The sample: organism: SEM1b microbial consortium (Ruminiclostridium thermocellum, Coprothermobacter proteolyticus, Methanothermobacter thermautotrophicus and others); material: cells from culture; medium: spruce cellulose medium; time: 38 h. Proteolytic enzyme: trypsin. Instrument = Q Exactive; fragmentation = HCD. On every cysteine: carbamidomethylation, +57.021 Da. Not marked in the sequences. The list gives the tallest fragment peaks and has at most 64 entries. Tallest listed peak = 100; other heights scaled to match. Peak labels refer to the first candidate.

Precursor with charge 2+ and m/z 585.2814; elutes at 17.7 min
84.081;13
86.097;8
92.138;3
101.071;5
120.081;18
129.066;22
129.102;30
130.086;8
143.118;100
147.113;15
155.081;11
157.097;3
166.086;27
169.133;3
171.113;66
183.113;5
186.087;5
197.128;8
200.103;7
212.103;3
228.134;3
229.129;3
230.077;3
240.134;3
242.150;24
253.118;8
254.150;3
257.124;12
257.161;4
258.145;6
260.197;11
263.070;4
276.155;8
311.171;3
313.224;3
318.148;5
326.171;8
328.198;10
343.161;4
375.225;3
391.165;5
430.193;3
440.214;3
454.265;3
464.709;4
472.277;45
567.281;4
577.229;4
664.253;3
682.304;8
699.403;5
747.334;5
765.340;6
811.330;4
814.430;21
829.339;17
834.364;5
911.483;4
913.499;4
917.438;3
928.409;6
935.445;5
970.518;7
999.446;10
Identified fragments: y1 166.086, y2 253.118, y5 567.281, y6 682.304, y7 829.339, y8 928.409, y8²⁺ 464.709, y9 999.446, b2 171.113, b3 242.150, b9 917.438, y7-CH4SO 765.340, y7-H2O 811.330, y9-CH4SO 935.445, a2 143.118, internal-M(+15.99)D 263.070, internal-AVM(+15.99) 318.148, internal-M(+15.99)DK 391.165, internal-DKAD 430.193, imm K-NH3 84.081, imm F 120.081
What it could be: {"AVAVM(+15.99)DKADSF": "almost certain, 99%"}
Modifications: oxidation on M5; Elemental formula: C50H80N12O18S; Theoretical neutral mass: 1168.5434 Da; Share of listed intensity explained: 51%; Bonds covered: 7 of 10; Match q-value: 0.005; Protein: Pyruvate flavodoxin/ferredoxin oxidoreductase domain protein (Cthe_2392, A3DI15); Residues: 315-325; Organism: Acetivibrio thermocellus